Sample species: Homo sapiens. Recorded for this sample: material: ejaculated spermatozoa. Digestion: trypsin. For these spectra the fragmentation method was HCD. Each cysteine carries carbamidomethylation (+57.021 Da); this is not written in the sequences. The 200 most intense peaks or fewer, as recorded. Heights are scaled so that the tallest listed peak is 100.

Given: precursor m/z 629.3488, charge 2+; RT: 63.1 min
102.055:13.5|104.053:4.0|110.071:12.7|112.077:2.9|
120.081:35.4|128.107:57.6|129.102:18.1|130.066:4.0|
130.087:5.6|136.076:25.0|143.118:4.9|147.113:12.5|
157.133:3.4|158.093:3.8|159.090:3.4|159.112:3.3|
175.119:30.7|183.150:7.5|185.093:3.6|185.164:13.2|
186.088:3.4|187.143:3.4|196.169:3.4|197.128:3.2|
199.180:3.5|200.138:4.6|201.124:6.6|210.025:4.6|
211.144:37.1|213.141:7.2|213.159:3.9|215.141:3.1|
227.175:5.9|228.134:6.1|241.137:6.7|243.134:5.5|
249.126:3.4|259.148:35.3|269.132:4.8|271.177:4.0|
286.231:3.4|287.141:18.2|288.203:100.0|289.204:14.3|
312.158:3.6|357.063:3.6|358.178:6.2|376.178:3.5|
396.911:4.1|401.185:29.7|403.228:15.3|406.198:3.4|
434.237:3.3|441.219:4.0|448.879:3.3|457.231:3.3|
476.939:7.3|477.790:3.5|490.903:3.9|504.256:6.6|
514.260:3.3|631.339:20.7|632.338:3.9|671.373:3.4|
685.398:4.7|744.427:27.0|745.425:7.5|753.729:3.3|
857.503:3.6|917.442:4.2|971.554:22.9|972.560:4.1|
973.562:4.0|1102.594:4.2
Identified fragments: 175.119: y(1) +R, 288.203: y(2) +I, 403.228: y(3) +D, 631.339: y(5) +ID, 744.427: y(6) +L, 857.503: y(7) +L, 971.554: y(8) +N, 1102.594: y(9) +M, 287.141: b(2) +(ac)-LM, 401.185: b(3) +N, 514.260: b(4) +L, 158.093: y(1)-NH3, 271.177: y(2)-NH3, 269.132: b(2)-H2O, 128.107: a(1), 259.148: a(2), 199.180: int LL-CO, 200.138: int NL-CO, 227.175: int LL, 228.134: int NL, 457.231: int LIDD, 104.053: imm. M, 289.204: y(2) isotope, 632.338: y(5) isotope, 745.425: y(6) isotope, 972.560: y(8) isotope, 973.562: y(8) 2nd isotope
Possible identities:
  (ac)-LMNLLIDDIR - 0.99
PTMs: acetylation on the N-terminus
Molecular formula: C55H96N14O17S
Theoretical neutral mass: 1256.6799 Da
Intensity explained: 57%
Bond coverage: 8 of 9
Source protein: Cilia- and flagella-associated protein 57 (CFAP57, Q96MR6)
Protein positions: 455-464
Residues whose order the peaks leave open: I6-D7